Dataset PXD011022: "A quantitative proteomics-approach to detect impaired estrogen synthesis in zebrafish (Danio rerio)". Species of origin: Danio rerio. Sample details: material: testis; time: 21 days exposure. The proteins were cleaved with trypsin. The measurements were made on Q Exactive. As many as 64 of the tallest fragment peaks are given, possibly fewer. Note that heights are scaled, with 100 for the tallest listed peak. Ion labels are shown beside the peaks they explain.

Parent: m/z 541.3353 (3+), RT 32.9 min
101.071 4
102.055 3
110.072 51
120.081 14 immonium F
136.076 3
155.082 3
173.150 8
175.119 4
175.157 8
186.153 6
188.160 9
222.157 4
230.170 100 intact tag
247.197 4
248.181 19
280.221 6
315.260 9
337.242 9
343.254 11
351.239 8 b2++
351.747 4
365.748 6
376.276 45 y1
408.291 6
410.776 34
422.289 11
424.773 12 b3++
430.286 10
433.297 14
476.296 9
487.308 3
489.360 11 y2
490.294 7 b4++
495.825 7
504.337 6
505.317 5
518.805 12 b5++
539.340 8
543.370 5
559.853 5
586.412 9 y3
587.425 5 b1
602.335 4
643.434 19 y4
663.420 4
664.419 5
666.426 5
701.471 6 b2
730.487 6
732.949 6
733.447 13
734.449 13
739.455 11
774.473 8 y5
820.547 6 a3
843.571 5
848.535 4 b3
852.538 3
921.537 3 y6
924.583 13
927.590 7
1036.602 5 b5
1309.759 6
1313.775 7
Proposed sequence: [TMT6plex]-K[TMT6plex]NFMGPLK[TMT6plex]
How sure: 99%
Next best: none found
PTMs: a TMT 6/10/11-plex tag on the N-terminus, a TMT 6/10/11-plex tag on K1 and a TMT 6/10/11-plex tag on K8
Formula: C67[13C]12H131N14[15N]3O16S
Calculated monoisotopic mass: 1620.9994 Da
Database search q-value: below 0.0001
Residues the ladder does not order: none